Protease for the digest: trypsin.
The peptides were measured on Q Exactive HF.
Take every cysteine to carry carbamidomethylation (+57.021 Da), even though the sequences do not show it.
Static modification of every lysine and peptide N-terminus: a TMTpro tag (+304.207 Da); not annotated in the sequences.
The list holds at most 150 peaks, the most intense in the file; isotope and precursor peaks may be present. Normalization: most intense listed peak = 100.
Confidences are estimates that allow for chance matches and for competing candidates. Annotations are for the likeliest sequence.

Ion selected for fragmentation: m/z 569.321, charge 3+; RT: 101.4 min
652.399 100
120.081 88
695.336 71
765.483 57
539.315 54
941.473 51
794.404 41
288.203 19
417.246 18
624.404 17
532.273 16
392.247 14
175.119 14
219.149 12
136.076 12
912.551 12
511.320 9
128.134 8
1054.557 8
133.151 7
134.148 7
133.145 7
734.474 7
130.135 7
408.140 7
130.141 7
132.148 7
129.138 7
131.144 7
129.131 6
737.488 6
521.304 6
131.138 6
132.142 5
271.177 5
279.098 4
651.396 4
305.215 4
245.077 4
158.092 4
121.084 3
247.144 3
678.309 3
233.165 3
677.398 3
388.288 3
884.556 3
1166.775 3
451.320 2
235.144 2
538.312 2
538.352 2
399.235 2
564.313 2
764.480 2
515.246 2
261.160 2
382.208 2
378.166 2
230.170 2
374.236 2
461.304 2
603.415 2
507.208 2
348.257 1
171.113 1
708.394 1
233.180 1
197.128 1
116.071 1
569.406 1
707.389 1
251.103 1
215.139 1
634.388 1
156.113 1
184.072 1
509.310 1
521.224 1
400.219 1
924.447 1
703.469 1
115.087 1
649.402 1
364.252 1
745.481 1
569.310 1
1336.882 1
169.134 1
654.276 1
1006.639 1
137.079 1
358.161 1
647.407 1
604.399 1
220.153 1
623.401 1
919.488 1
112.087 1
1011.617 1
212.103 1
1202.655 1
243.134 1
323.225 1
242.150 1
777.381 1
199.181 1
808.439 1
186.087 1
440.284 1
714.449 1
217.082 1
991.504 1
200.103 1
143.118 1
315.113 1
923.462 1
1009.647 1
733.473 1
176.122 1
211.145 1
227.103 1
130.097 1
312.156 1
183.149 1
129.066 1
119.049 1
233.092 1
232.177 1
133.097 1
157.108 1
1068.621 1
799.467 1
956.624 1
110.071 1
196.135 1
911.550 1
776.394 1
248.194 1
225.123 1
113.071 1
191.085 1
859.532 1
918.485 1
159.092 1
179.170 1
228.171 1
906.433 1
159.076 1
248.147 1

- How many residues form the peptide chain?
  11 residues long.

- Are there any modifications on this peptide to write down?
  None to report.

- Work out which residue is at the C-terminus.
  It is arginine (R).

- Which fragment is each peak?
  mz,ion
175.119,y1
288.203,y2
417.246,y3
532.273,y4
695.336,y5
794.404,y6
941.473,y7
1054.557,y8
392.247,b1
539.315,b2
652.399,b3
765.483,b4
912.551,b5
1011.617,b6
157.108,y1-H2O
158.092,y1-NH3
271.177,y2-NH3
399.235,y3-H2O
400.219,y3-NH3
515.246,y4-NH3
678.309,y5-NH3
776.394,y6-H2O
777.381,y6-NH3
923.462,y7-H2O
924.447,y7-NH3
521.304,b2-H2O
634.388,b3-H2O
364.252,a1
511.320,a2
624.404,a3
737.488,a4
884.556,a5
215.139,internal EI-CO
217.082,internal DE-CO
219.149,internal FV-CO
225.123,internal EI-H2O
233.165,internal FL-CO
243.134,internal EI
245.077,internal DE
247.144,internal FV
251.103,internal YD-CO
261.160,internal FL
279.098,internal YD
358.161,internal DEI
378.166,internal VYD
408.140,internal YDE
507.208,internal VYDE
521.224,internal YDEI
112.087,imm R-NH3
120.081,imm F
136.076,imm Y
305.215,intact tag
128.134,reporter ion
129.131,reporter ion
129.138,reporter ion
130.135,reporter ion
130.141,reporter ion
131.138,reporter ion
131.144,reporter ion
132.142,reporter ion
132.148,reporter ion
133.145,reporter ion
133.151,reporter ion
134.148,reporter ion
121.084,imm F 13C
137.079,imm Y 13C
176.122,y1 13C
220.153,internal FV-CO 13C
248.147,internal FV 13C

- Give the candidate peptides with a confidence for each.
  SFLIFVYDEIR
Confidence: very high

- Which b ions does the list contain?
  b1, b2, b3, b4, b5 and b6.

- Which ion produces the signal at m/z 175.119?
  That peak, m/z 175.119, is y1: the last residue (R), charge 1+.